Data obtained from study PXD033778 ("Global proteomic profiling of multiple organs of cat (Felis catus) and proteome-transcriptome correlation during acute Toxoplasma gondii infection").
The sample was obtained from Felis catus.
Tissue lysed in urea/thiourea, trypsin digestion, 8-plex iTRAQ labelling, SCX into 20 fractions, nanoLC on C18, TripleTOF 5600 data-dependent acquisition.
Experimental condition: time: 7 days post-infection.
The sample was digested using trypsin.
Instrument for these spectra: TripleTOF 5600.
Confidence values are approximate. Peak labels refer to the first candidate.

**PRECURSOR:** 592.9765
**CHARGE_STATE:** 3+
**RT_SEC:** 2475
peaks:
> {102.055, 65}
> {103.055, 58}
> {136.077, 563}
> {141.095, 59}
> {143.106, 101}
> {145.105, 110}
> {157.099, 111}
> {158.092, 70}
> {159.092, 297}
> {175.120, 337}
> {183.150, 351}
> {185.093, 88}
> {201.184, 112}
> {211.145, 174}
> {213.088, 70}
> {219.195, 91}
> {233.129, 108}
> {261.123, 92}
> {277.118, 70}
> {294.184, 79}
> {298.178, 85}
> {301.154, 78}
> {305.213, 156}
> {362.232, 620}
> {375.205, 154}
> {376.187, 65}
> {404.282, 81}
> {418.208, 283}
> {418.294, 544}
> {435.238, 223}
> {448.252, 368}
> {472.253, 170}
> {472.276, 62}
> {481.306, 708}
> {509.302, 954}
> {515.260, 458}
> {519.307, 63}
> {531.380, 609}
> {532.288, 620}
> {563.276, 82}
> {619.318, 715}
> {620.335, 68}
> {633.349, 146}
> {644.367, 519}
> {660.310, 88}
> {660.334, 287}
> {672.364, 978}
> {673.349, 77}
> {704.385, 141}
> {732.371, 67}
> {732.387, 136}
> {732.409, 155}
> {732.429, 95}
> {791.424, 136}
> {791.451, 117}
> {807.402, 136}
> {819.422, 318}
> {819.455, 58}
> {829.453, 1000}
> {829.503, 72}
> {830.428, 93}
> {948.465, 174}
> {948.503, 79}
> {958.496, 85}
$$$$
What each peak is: {"y7": 829.453, "b3": 672.364, "b2": 509.302, "y5": 619.318, "a2": 481.306, "y4": 532.288, "b1": 362.232, "imm Y": 136.077, "a3": 644.367, "y4-NH3": 515.260, "PL-CO internal": 183.150, "y1": 175.120, "b4": 819.422, "y3-NH3": 418.208, "y3": 435.238, "PL internal": 211.145, "b5": 948.465, "cleaved tag": 305.213, "y6": 732.409, "SP-CO internal": 157.099, "PY-CO internal": 233.129, "PY internal": 261.123, "SP internal": 185.093, "y8": 958.496, "y5-H2O(2+)": 301.154, "FE internal": 277.118, "y1-NH3": 158.092, "imm E": 102.055}
Proposed peptide: [iTRAQ8plex]-GFYFEPLSPPYR (99%)
Calculated monoisotopic mass: 1775.9190 Da
Error: -6.3 ppm
Matched intensity: 67%
Bonds covered: 10 of 11
Source protein: Peptidase S1 domain-containing protein (LOC101089318, A0ABI7WGG6)
Protein positions: 391-402
Species: Felis catus
Order not fixed by the main ion series: P10-Y11